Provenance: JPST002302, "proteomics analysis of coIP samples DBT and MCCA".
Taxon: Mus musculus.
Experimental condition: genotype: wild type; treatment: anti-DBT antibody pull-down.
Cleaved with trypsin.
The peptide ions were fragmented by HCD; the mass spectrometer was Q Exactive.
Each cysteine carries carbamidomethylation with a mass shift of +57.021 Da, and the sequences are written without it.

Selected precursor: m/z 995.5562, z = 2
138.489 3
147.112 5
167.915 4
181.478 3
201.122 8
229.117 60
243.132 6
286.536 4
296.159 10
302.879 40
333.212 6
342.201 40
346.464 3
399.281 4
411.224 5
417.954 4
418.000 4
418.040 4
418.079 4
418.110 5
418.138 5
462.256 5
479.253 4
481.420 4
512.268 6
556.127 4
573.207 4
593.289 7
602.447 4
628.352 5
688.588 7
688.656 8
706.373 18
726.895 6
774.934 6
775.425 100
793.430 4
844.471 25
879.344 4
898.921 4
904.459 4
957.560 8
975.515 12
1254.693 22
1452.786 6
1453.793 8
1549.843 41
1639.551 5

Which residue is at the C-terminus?
K, that is, lysine.

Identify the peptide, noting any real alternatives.
* VELVPPTPAEIPTAIQ[+0.9840]SVK (very strong)

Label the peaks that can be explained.
y1	147.112
a2	201.122
b2	229.117
internal EL	243.132
internal PPT	296.159
y3	333.212
b3	342.201
internal PAEI	411.224
y4	462.256
internal PTAIQ[+0.9840]	512.268
internal PPTPAE	593.289
y14(2+)	726.895
y15(2+)	775.425
y8	844.471
y9	957.560
y12	1254.693
y14	1452.786
y14 M+1	1453.793
y15	1549.843

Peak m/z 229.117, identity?
The peak at m/z 229.117 comes from b2, that is, the first 2 residues (VE), charge 1+.

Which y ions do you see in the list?
y1, y3, y4, y8, y9, y12, y14 and y15.